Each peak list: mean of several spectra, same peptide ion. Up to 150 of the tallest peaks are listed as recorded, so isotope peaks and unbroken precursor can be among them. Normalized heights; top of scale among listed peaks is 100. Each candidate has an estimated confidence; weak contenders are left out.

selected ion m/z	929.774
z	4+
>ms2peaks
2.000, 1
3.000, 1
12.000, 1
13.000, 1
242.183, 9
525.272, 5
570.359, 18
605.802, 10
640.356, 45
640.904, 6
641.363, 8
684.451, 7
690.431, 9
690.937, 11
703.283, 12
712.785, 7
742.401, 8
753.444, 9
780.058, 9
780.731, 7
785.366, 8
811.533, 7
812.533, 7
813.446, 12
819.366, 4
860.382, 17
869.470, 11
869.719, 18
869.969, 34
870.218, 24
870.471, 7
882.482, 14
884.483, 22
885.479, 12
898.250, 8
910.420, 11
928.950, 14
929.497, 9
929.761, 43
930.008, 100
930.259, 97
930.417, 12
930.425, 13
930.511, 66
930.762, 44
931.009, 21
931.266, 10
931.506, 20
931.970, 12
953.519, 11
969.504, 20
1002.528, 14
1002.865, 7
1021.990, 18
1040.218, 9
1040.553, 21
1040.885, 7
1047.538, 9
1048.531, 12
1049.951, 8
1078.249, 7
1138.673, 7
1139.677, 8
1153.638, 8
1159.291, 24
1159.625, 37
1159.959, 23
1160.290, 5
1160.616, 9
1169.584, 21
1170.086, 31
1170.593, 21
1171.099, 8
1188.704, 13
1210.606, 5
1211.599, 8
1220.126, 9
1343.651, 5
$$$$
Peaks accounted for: 242.183 is b_2; 605.802 is y_10^2+; 742.401 is y_6; 780.058 is y_20^3+; 811.533 is b_7; 812.533 is b_7 iso1; 813.446 is y_7; 869.470 is y_30^4+; 869.719 is y_30^4+ iso1; 869.969 is y_30^4+ iso2; 870.218 is y_30^4+ iso3; 884.483 is y_8; 885.479 is y_8 iso1; 929.761 is parent^4+; 930.008 is parent^4+ iso1; 930.259 is parent^4+ iso2; 930.511 is parent^4+ iso3; 1047.538 is y_9; 1138.673 is b_20^2+; 1169.584 is y_20^2+; 1170.086 is y_20^2+ iso1; 1170.593 is y_20^2+ iso2; 1171.099 is y_20^2+ iso3; 1210.606 is y_10
Peptide candidates: {"KLPFILVINLQVPAKPNYNLVMYYAAERPVNK": "good, 90%"}
Modified residues: none | Molecular formula: C176H279N43O43S | Calculated mass: 3715.0688 Da | Intensity explained: 48% | Bonds covered: 9 of 31 | Order taken from the database: K1-L2, P3-V7, I8-V12, P13-L20, V21-M22, E27-K32

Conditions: Sample from Zea mays. Fragmentation was carried out by CID.